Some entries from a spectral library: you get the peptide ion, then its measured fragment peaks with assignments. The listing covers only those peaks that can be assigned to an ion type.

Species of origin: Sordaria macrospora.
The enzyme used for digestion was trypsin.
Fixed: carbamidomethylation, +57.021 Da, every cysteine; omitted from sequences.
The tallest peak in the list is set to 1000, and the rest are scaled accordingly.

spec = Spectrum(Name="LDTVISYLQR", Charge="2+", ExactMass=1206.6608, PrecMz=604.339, peakList={84.045: (21, "Q-NH3 immonium"), 86.097: (288, "L/I immonium"), 136.075: (34, "Y immonium"), 175.119: (79, "y1"), 185.165: (11, "int. VI-CO"), 199.072: (10, "int. DT-H2O"), 201.123: (178, "a2"), 213.159: (12, "int. VI"), 217.082: (30, "int. DT"), 229.118: (213, "b2"), 286.149: (48, "y2-NH3"), 298.139: (64, "int. DTV-H2O"), 303.176: (51, "y2"), 312.155: (235, "b3-H2O"), 316.150: (12, "int. DTV"), 330.165: (202, "b3"), 364.185: (13, "int. ISY"), 399.233: (21, "y3-NH3"), 401.240: (40, "a4"), 411.223: (140, "b4-H2O"), 416.262: (57, "y3"), 429.234: (52, "b4"), 579.323: (155, "y4"), 648.349: (14, "y5-H2O"), 666.357: (794, "y5"), 761.427: (14, "y6-H2O"), 762.412: (15, "y6-NH3"), 779.440: (1000, "y6"), 878.505: (238, "y7"), 979.556: (219, "y8"), 1094.587: (99, "y9")})
ID confidence: 0.99

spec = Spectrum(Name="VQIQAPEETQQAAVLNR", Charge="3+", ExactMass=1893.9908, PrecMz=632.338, peakList={175.119: (139, "y1"), 200.102: (51, "int. QA"), 211.107: (164, "b2-NH3"), 227.102: (169, "int. PE"), 228.134: (892, "b2"), 230.114: (102, "int. TQ"), 242.150: (203, "int. QI"), 272.134: (67, "y2-NH3"), 289.162: (114, "y2"), 313.186: (92, "int. IQA"), 341.219: (131, "b3"), 356.145: (184, "int. PEE"), 385.216: (63, "y3-NH3"), 402.246: (396, "y3"), 441.248: (108, "int. QIQA"), 457.191: (82, "int. PEET"), 501.317: (358, "y4"), 523.286: (81, "b5-NH3"), 540.314: (406, "b5"), 572.351: (879, "y5"), 585.248: (104, "int. PEETQ"), 643.388: (1000, "y6"), 678.349: (57, "y12²⁺"), 713.312: (108, "int. PEETQQ"), 754.415: (138, "y7-NH3"), 766.405: (49, "b7"), 771.447: (939, "y7"), 882.486: (108, "y8-NH3"), 895.451: (137, "b8"), 899.507: (184, "y8"), 1000.553: (130, "y9"), 1337.669: (145, "y12-H2O")})
ID confidence: 0.99

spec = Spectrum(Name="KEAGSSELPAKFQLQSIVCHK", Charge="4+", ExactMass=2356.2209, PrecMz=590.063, peakList={173.128: (43, "int. SI-CO"), 199.071: (50, "int. SE-H2O"), 201.123: (82, "int. SI"), 217.080: (34, "int. SE"), 266.159: (42, "y2-H2O"), 284.170: (137, "y2"), 297.192: (84, "int. PAK"), 298.098: (51, "int. CH"), 444.200: (215, "y3"), 542.255: (62, "b6-H2O"), 543.272: (314, "y4"), 560.269: (56, "b6"), 572.318: (118, "int. PAKFQ"), 656.352: (117, "y5"), 671.294: (137, "b7-H2O"), 672.284: (85, "b7-NH3"), 689.309: (1000, "b7"), 743.388: (513, "y6"), 769.912: (92, "y13-NH3²⁺"), 784.375: (38, "b8-H2O"), 802.399: (253, "b8"), 854.416: (51, "y7-NH3"), 871.445: (90, "y7"), 984.524: (55, "y8"), 1112.595: (48, "y9"), 1555.840: (344, "y13")})
ID confidence: 0.99

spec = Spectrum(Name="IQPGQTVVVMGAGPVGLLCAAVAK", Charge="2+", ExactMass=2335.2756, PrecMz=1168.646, peakList={218.149: (56, "y2"), 226.119: (89, "int. QP"), 242.150: (147, "b2"), 283.140: (654, "int. QPG"), 317.219: (50, "y3"), 384.186: (236, "int. PGQT"), 388.256: (54, "y4"), 483.257: (444, "int. PGQTV"), 582.326: (499, "int. PGQTVV"), 619.320: (183, "y6"), 706.393: (39, "b7-H2O"), 724.402: (70, "b7"), 732.405: (109, "y7"), 823.453: (87, "b8"), 902.507: (228, "y9"), 922.527: (67, "b9"), 1098.648: (265, "y11"), 1103.594: (47, "y23-NH3²⁺"), 1155.655: (863, "y12"), 1226.683: (220, "y13"), 1283.717: (1000, "y14"), 1414.756: (893, "y15"), 1513.815: (645, "y16"), 1612.890: (525, "y17"), 1711.940: (99, "y18"), 1712.943: (147, "y18 M+1")})
ID confidence: 0.99

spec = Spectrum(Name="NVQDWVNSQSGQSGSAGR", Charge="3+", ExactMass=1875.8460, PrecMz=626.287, peakList={175.119: (91, "y1"), 186.087: (60, "int. GQ"), 186.123: (672, "a2"), 202.082: (59, "int. NS"), 214.118: (316, "b2"), 216.097: (102, "int. SQ"), 232.140: (96, "y2"), 244.092: (85, "int. QD"), 273.118: (54, "int. QSG"), 302.114: (114, "int. DW"), 303.178: (43, "y3"), 322.658: (44, "y7-H2O²⁺"), 342.177: (59, "b3"), 390.209: (89, "y4"), 401.183: (46, "int. DWV"), 430.168: (106, "int. QDW"), 447.230: (380, "y5"), 457.206: (109, "b4"), 534.262: (754, "y6"), 615.285: (73, "a5"), 643.286: (192, "b5"), 662.328: (139, "y7"), 702.319: (56, "y8-NH3"), 719.344: (472, "y8"), 725.324: (50, "b6-NH3"), 742.347: (91, "b6"), 788.358: (65, "y9-H2O"), 789.349: (67, "y9-NH3"), 806.373: (1000, "y9"), 917.406: (44, "y10-NH3"), 934.424: (114, "y10"), 1004.445: (52, "y11-NH3"), 1021.468: (108, "y11"), 1118.483: (101, "y12-NH3"), 1135.489: (73, "y12")})
ID confidence: 0.99

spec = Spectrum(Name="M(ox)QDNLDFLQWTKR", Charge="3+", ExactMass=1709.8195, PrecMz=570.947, peakList={120.078: (905, "F immonium"), 175.119: (481, "y1"), 212.103: (86, "b2-CH4SO"), 230.077: (134, "int. DN"), 230.150: (58, "int. TK"), 242.150: (47, "int. LQ"), 259.074: (146, "b2-NH3"), 276.101: (54, "b2"), 303.213: (84, "y2"), 404.261: (416, "y3"), 590.340: (1000, "y4"), 618.253: (63, "b5"), 701.374: (95, "y5-NH3"), 718.398: (997, "y5"), 733.282: (133, "b6"), 816.350: (140, "b7-CH4SO"), 880.350: (57, "b7"), 978.546: (214, "y7"), 1076.545: (54, "y8-NH3"), 1093.563: (376, "y8")})
ID confidence: 0.99